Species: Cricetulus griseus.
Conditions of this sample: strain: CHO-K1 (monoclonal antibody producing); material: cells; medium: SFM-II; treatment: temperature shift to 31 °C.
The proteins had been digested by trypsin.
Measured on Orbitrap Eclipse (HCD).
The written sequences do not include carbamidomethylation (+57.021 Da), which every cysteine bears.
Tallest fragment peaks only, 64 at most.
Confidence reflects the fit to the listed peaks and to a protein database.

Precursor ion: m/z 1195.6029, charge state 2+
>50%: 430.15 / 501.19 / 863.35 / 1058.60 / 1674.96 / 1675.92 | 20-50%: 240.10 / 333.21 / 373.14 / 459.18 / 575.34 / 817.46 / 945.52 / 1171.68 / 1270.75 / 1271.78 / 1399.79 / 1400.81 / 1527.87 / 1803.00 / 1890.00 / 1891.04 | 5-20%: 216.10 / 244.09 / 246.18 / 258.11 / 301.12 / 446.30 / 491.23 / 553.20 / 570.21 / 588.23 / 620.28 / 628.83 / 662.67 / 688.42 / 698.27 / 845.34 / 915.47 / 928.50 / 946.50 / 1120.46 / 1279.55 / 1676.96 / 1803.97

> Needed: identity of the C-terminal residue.
Residue: lysine (K).

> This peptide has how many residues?
Residues: 21.

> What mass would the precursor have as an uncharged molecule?
The value is 2389.191 Da, the product of (m/z − 1.00728) and 2.

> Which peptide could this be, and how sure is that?
1) (+42.01)-SQDGASQFQEVILQELELSVK (very strong, 99%)

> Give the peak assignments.
246.18 [y2], 333.21 [y3], 446.30 [y4], 575.34 [y5], 688.42 [y6], 817.46 [y7], 945.52 [y8], 1058.60 [y9], 1171.68 [y10], 1270.75 [y11], 1399.79 [y12], 1527.87 [y13], 1674.96 [y14], 1803.00 [y15], 1890.00 [y16], 258.11 [b2], 373.14 [b3], 430.15 [b4], 501.19 [b5], 588.23 [b6], 863.35 [b8], 1120.46 [b10], 928.50 [y8-NH3], 240.10 [b2-H2O], 570.21 [b6-H2O], 698.27 [b7-H2O], 845.34 [b8-H2O], 216.10 [internal-SQ], 244.09 [internal-QD], 491.23 [internal-SQFQ], 1400.81 [y12 iso1]

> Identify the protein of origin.
UTP--glucose-1-phosphate uridylyltransferase (UGP2, O35156), residues 13 to 33.

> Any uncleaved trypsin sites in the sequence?
It has none.

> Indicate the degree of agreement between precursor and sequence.
The m/z should be 1195.6079 in theory, so the error is -4.2 ppm.

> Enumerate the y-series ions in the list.
y2, y3, y4, y5, y6, y7, y8, y9, y10, y11, y12, y13, y14, y15 and y16.